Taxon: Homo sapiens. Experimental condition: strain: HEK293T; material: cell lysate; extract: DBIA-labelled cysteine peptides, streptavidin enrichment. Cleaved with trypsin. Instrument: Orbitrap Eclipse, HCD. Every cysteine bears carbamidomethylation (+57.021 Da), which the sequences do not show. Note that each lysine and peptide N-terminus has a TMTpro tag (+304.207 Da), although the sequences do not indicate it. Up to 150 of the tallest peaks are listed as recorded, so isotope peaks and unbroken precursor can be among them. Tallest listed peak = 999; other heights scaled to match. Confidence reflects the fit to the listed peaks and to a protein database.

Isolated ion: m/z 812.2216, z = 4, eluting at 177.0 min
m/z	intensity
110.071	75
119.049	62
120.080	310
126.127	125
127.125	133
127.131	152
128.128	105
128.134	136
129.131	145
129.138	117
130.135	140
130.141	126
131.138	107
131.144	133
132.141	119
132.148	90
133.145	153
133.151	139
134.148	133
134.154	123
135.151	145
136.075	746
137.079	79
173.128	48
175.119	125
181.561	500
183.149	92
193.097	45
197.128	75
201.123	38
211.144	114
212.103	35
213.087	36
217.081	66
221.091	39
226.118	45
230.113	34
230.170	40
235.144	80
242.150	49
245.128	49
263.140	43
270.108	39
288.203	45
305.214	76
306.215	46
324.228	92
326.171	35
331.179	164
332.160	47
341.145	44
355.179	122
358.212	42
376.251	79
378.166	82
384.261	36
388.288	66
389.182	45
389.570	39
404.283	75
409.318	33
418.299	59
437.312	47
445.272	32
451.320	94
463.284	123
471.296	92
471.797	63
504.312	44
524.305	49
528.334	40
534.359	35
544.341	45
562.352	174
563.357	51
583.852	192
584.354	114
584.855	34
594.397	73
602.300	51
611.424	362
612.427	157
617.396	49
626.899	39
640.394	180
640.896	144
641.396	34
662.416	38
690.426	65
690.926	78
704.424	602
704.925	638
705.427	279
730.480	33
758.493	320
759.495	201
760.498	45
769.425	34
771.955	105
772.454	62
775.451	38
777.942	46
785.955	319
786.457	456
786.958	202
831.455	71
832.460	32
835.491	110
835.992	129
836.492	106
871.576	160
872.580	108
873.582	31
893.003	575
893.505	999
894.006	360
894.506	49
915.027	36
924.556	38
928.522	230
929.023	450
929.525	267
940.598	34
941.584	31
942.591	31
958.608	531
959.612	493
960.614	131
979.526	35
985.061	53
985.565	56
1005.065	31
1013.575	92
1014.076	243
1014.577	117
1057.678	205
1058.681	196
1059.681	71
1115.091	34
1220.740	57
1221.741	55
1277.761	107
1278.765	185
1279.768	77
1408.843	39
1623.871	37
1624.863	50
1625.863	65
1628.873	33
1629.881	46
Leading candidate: VVGRPQPQLQYVDALGYVSLFPLLLR
Assignment confidence: 0.99
Modified residues: only the fixed ones
Formula: C147[13C]7H246N36[15N]2O38
Calculated mass: 3244.8661 Da
Error: -2.7 ppm
Matched intensity: 78%
Bonds covered: 18 of 25
Taxon: Homo sapiens
Measured neutral mass: 3244.857 Da
Residues the ladder does not order: V2-Q6, P7-Q8, P22-L24
Fragment annotation: b13++ isotope at 893.505, imm(Y) at 136.075, b10++ isotope at 704.925, b10++ at 704.424, b13++ at 893.003, y8 at 958.608, y8 isotope at 959.612, b11++ isotope at 786.457, b14++ isotope at 929.023, y5 at 611.424, b13++ 2nd isotope at 894.006, y6 at 758.493, b11++ at 785.955, imm(F) at 120.080, b10++ 2nd isotope at 705.427, b14++ 2nd isotope at 929.525, b14++ at 928.522, y9 at 1057.678, b11++ 2nd isotope at 786.958, y6 isotope at 759.495, y9 isotope at 1058.681, b8++ at 583.852, b9++ at 640.394, y7 at 871.576, y5 isotope at 612.427, reporter ion at 133.145, reporter ion at 127.131, reporter ion at 129.131, reporter ion at 135.151, b9++ isotope at 640.896, reporter ion at 130.135, reporter ion at 133.151, reporter ion at 128.134, reporter ion at 131.144, reporter ion at 127.125, reporter ion at 134.148, y8 2nd isotope at 960.614, b12++ isotope at 835.992, reporter ion at 130.141, reporter ion at 126.127, y1 at 175.119, reporter ion at 134.154, reporter ion at 132.141, reporter ion at 129.138, b8++ isotope at 584.354, PL internal at 211.144, b12++ at 835.491, y7 isotope at 872.580, reporter ion at 131.138, y11 at 1277.761, b12++ 2nd isotope at 836.492, reporter ion at 128.128, b6++ at 471.296, PLL internal at 324.228, PL-CO internal at 183.149, b16++ at 1013.575, reporter ion at 132.148, YVD internal at 378.166, YV-CO internal at 235.144, imm(Y) isotope at 137.079, cleaved tag at 305.214, b1 at 404.283, y5-NH3 at 594.397, y9 2nd isotope at 1059.681, b6++ isotope at 471.797, y10 at 1220.740, b15++ isotope at 985.565, y10 isotope at 1221.741, b15++ at 985.061, b13++ 3rd isotope at 894.506, QL internal at 242.150, FP internal at 245.128, SL-CO internal at 173.128, PLLL internal at 437.312, y6 2nd isotope at 760.498, y2 at 288.203, GY-CO internal at 193.097, PQ internal at 226.118, YV internal at 263.140, LFP internal at 358.212, GY internal at 221.091, SL internal at 201.123, b6-NH3 at 924.556, y3-NH3 at 384.261, y8-H2O at 940.598, b8++ 2nd isotope at 584.855, b9++ 2nd isotope at 641.396, b6 at 941.584, y7 2nd isotope at 873.582, b6 isotope at 942.591